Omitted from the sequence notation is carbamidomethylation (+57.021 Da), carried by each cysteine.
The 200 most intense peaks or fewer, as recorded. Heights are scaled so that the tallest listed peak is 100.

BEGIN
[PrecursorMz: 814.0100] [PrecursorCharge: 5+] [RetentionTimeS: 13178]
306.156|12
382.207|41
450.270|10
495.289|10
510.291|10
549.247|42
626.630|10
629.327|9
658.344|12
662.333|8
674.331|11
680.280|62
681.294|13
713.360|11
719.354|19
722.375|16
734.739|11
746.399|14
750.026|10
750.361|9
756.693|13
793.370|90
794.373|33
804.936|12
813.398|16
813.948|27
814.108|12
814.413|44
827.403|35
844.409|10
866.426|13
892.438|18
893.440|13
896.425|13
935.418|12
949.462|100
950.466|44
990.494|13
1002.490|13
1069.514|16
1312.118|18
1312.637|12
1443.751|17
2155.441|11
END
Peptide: EHQEEVDGLHKHLGN[+0.9840]TVNVEVDAAPGLNLGVIMNEMR
Reliability: 20%
Alternatives: EHQEEVDGLHKHLGNTVN[+0.9840]VEVDAAPGLNLGVIMNEMR, 15%; EHQ[+0.9840]EEVDGLHKHLGNTVNVEVDAAPGLNLGVIMNEMR, 10%; EHQEEVDGLHKHLGNTVNVEVDAAPGLNLGVIMNEMR as its M+1 isotope, 10%
Precursor neutral mass: 4065.014 Da
Peaks accounted for (first sequence):
306.156,y2
382.207,internal PGLN
495.289,internal PGLNL
549.247,y4
680.280,y5
713.360,b19(3+)
722.375,y13(2+)
793.370,y6
794.373,y6 13C
892.438,y7
893.440,y7 13C
949.462,y8
950.466,y8 13C
1069.514,b19(2+)
1312.118,b24(2+)
1443.751,y13

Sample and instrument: Material from Homo sapiens was analysed. Recorded for this sample: material: colon mucosa biopsy (sigmoid); clinical group: ulcerative colitis (non-inflamed tissue); method: nanoLC C18, Q Exactive Plus, positive DDA, label-free. Protease: trypsin. Fragmentation was done with HCD.